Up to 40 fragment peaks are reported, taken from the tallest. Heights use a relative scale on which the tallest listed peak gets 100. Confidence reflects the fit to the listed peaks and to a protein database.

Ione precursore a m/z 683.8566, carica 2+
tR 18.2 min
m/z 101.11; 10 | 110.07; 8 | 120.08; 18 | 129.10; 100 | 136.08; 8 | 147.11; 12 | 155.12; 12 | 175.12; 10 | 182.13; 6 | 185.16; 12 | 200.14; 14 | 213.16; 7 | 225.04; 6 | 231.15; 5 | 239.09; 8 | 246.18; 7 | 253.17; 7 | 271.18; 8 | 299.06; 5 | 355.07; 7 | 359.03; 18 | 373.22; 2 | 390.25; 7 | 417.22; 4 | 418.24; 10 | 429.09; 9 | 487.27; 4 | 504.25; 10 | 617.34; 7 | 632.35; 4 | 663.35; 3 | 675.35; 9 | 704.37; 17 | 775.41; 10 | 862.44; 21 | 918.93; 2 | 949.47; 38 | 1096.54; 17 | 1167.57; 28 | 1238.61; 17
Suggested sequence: KAAFSSASISGGAGR
P(correct): 0.99
Formula: C57H95N19O20
Calculated mass: 1365.7001 Da
Intensity explained: 54%
Source protein: Keratin 4 (KRT4, A0A452G800)
Organism: Capra hircus
Residues the ladder does not order: G11-G14
Fragment matches: y11 949.47, y13 1167.57, y10 862.44, imm(F) 120.08, y8 704.37, y14 1238.61, y12 1096.54, b2 200.14, a1 101.11, y1 175.12, y6 504.25, y9 775.41, b4 418.24, p-NH3^2+ 675.35, b3 271.18, a4 390.25, y7 617.34, b3-H2O 253.17, b2-H2O 182.13, b5-H2O 487.27, y5 417.22, b7 663.35

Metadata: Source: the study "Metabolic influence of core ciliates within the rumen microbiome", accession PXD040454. Sampled organism(s): Capra hircus. The sample: material: rumen fluid. The protease used was trypsin. Instrument: Q Exactive HF.